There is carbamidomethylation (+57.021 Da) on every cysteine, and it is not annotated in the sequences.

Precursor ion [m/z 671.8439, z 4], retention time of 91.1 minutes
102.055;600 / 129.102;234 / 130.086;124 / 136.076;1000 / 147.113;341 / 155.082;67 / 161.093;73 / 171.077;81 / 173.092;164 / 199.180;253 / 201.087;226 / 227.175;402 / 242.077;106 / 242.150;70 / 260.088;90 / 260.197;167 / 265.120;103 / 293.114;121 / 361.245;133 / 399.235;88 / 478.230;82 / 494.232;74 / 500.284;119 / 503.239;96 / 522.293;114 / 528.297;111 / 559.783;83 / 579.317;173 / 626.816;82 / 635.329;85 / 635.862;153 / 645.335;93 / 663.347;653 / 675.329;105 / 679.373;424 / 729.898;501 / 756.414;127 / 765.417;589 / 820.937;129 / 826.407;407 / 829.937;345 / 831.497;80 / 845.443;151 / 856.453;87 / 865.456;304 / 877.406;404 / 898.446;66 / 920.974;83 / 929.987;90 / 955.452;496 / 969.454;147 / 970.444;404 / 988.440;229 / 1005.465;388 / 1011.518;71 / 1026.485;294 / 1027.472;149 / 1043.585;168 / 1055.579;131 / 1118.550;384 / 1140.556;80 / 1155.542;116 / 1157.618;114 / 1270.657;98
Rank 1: KGNVTYYEAEATSINPDRNTVTIK - 0.99
Elemental formula: C116H186N32O41
Calculated mass: 2683.3453 Da
Precursor mass error: +0.4 ppm
Matched intensity: 68%
Taxon: Saccharomyces cerevisiae
Measured neutral mass: 2683.346 Da
Matched peaks: 102.055 [imm. E], 129.102 [y1-H2O], 130.086 [y1-NH3], 136.076 [imm. Y], 147.113 [y1], 155.082 [int. AT-H2O], 173.092 [int. AT], 201.087 [int. EA], 260.197 [y2], 265.120 [int. TY], 293.114 [int. YE], 361.245 [y3], 399.235 [b4], 478.230 [b8++], 500.284 [b5], 522.293 [y9++], 579.317 [y10++], 635.862 [y11++], 645.335 [b6-H2O], 663.347 [b6], 679.373 [y12++], 729.898 [y13++], 756.414 [y14-H2O++], 765.417 [y14++], 820.937 [y15-H2O++], 826.407 [b7], 829.937 [y15++], 831.497 [y7], 856.453 [y16-H2O++], 865.456 [y16++], 920.974 [y17-H2O++], 929.987 [y17++], 955.452 [b8], 1011.518 [y18++], 1026.485 [b9], 1043.585 [y9], 1155.542 [b10], 1157.618 [y10]

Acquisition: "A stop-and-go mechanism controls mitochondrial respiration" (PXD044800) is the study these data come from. organism=Saccharomyces cerevisiae. The study asks how assembly of respiratory complex IV and ATP synthase (complex V) is coordinated in yeast mitochondria, identifying the protein Mra1 as a brake on complex IV assembly. Mitochondria from wild-type and knockout yeast were analysed by complexome profiling (blue-native gel slices) and by differential label-free proteomics of triplicate mitochondrial preparations. Sample details: material: mitochondria. Digestion enzyme: trypsin. These spectra were measured on Orbitrap Exploris 480.